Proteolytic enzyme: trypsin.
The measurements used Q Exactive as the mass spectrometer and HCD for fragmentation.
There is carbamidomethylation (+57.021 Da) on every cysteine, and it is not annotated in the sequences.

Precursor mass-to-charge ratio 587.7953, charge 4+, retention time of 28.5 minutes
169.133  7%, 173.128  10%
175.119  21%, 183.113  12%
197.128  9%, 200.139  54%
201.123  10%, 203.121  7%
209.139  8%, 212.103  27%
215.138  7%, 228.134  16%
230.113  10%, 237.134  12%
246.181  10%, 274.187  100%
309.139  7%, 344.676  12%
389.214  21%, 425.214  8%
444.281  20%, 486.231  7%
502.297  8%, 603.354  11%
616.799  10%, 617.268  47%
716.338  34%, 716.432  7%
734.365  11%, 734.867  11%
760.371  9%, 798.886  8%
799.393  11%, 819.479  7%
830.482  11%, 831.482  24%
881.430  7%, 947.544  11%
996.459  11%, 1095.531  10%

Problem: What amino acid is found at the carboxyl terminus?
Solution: R (arginine).

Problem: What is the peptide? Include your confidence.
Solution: {"MVRDDVLTSVHVDEYSLDVR": "99%"}

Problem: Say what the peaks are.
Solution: 173.128 SL-CO internal; 175.119 y1; 183.113 SL-H2O internal; 197.128 LT-H2O internal; 201.123 SL internal; 203.121 a2; 209.139 VH-CO internal; 215.138 LT internal; 237.134 VH internal; 274.187 y2; 309.139 b5++; 389.214 y3; 425.214 TSVH internal; 486.231 VRDD internal; 502.297 y4; 616.799 y10++; 617.268 b5; 716.338 b6; 734.365 b13++; 734.867 b13++ isotope; 760.371 y13++; 798.886 b14++; 799.393 b14++ isotope; 881.430 y7; 996.459 y8; 1095.531 y9

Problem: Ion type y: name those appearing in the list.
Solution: y1, y2, y3, y4, y7, y8, y9, y10 and y13.